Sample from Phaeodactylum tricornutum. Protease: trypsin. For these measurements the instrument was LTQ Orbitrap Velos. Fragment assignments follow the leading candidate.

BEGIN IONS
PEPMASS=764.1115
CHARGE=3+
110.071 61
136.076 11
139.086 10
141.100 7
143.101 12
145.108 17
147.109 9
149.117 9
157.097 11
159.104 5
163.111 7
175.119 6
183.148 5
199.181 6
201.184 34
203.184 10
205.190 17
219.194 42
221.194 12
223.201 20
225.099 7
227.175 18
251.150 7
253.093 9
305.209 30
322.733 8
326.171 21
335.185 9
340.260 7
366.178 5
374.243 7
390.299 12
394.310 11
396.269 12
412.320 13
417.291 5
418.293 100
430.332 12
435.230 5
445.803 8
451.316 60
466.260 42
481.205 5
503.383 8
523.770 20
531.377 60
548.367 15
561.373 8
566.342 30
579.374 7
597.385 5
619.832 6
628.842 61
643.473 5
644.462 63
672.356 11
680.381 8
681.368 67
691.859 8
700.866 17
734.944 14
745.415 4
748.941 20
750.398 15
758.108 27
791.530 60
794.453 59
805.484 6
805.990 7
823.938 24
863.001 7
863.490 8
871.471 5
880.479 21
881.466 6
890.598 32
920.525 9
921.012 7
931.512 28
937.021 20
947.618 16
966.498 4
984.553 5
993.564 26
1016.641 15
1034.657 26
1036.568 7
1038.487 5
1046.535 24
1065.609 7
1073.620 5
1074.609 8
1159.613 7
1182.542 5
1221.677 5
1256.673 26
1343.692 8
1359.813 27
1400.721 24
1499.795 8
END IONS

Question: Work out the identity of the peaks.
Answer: [(451.316, "y1 +K(itraq8)"), (566.342, "y2 +D"), (681.368, "y3 +D"), (794.453, "y4 +L"), (931.512, "y5 +H"), (466.260, "y5^2+"), (1046.535, "y6 +D"), (523.770, "y6^2+"), (1159.613, "y7 +L"), (1256.673, "y8 +P"), (628.842, "y8^2+"), (1343.692, "y9 +S"), (672.356, "y9^2+"), (1400.721, "y10 +G"), (700.866, "y10^2+"), (1499.795, "y11 +V"), (750.398, "y11^2+"), (823.938, "y12^2+ +F"), (880.479, "y13^2+ +L"), (937.021, "y14^2+ +I"), (418.293, "b1 +(itraq8)-I"), (531.377, "b2 +I"), (644.462, "b3 +L"), (791.530, "b4 +F"), (890.598, "b5 +V"), (947.618, "b6 +G"), (1034.657, "b7 +S"), (1359.813, "b10 +PLD"), (748.941, "b11^2+ +H"), (805.484, "b12^2+ +L"), (863.001, "b13^2+ +D"), (619.832, "y8-18^2+"), (691.859, "y10-18^2+"), (871.471, "y13-18^2+"), (1016.641, "b7-18"), (390.299, "a1"), (503.383, "a2"), (758.108, "precursor-18^3+"), (157.097, "VG internal"), (199.181, "IL-28 internal"), (225.099, "DH-28 internal"), (227.175, "IL internal"), (251.150, "HL internal"), (253.093, "DH internal"), (326.171, "PLD internal"), (366.178, "LDH internal"), (374.243, "ILF internal"), (481.205, "DHLD internal"), (110.071, "imm. H"), (305.209, "cleaved tag"), (805.990, "b12^2+ 13C")]

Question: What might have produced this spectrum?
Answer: {"(itraq8)-IILFVGSPLDHLDDK(itraq8)": "very strong"}

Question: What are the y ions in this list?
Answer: y1, y2, y3, y4, y5, y6, y7, y8, y9, y10, y11, y12, y13 and y14.